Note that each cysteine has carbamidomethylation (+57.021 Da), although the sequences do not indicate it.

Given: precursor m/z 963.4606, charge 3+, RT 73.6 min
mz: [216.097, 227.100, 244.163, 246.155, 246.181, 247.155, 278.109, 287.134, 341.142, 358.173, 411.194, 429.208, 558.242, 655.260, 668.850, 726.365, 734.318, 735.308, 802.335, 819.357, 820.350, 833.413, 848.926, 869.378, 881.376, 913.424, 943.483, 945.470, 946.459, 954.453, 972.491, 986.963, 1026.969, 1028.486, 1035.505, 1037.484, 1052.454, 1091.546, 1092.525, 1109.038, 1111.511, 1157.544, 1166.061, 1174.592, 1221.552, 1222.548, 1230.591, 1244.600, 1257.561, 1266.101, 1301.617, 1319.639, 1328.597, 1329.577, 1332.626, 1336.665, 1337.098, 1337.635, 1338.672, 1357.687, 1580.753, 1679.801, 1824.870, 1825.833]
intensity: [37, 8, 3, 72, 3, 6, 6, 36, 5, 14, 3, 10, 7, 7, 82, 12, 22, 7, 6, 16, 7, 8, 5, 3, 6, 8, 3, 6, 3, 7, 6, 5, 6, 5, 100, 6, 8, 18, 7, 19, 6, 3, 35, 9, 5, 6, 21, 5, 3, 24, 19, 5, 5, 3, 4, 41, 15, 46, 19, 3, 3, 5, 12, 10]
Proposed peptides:
1) SQAAAENFPFCTIDPNESRVPVPDAR (good, 90%)
Elemental formula: C124H190N36O42S
Theoretical neutral mass: 2887.3559 Da
Precursor mass error: +1.4 ppm
Cleavages seen: 10 of 25
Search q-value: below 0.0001
Observed mass: 2887.360 Da
Order not fixed by the main ion series: S1-Q2, P9-I13, P15-D24, A25-R26
Interpreted peaks: b2 at 216.097, y2 at 246.155, b3 at 287.134, b4-NH3 at 341.142, b4 at 358.173, b5-H2O at 411.194, b5 at 429.208, b7-NH3 at 655.260, y12^2 at 668.850, y13^2 at 726.365, internal-PFCTID at 734.318, b8-NH3 at 802.335, b8 at 819.357, y18^2 at 1035.505, y19^2 at 1109.038, y20^2 at 1166.061, y21^2 at 1230.591, y22^2 at 1266.101, y23^2 at 1301.617

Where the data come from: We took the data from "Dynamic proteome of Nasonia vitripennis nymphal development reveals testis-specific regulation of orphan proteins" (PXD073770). The analysed material came from Nasonia vitripennis. Proteins were cut into peptides with trypsin. Spectra from Q Exactive HF.